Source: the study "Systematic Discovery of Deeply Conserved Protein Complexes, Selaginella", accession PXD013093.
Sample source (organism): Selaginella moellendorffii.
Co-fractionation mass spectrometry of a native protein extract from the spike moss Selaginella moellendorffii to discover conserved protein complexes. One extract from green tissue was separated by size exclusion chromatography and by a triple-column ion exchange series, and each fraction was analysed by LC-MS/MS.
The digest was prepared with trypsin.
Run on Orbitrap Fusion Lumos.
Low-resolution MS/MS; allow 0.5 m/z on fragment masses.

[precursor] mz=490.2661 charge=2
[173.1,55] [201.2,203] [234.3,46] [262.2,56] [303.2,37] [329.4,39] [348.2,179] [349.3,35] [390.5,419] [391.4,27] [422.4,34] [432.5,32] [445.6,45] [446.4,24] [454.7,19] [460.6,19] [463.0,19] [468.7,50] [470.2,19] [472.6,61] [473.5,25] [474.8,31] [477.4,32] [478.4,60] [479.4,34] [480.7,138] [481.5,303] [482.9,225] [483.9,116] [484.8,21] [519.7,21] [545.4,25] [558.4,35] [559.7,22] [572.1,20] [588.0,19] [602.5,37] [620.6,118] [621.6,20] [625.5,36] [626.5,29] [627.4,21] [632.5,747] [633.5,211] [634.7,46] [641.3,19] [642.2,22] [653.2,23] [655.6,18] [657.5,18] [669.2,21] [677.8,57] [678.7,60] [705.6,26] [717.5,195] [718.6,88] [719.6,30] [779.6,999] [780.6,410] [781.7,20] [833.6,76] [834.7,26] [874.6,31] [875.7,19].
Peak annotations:
422.4	y3+ +FQK
632.5	y5+ +PI
779.6	y6+ +F
390.5	y6++
201.2	b2+ +AE
348.2	b3+ +F
558.4	b5+ +PI
705.6	b6+ +F
833.6	b7+ +Q
481.5	precursor-H2O++
633.5	y5+ 13C
780.6	y6+ 13C
834.7	b7+ 13C
Rank 1: AEFPIFQK - 0.99
Elemental formula: C48H70N10O12
Calculated monoisotopic mass: 978.5175 Da
Precursor mass error: +0.2 ppm
Intensity explained: 61%
Bond coverage: 5 of 7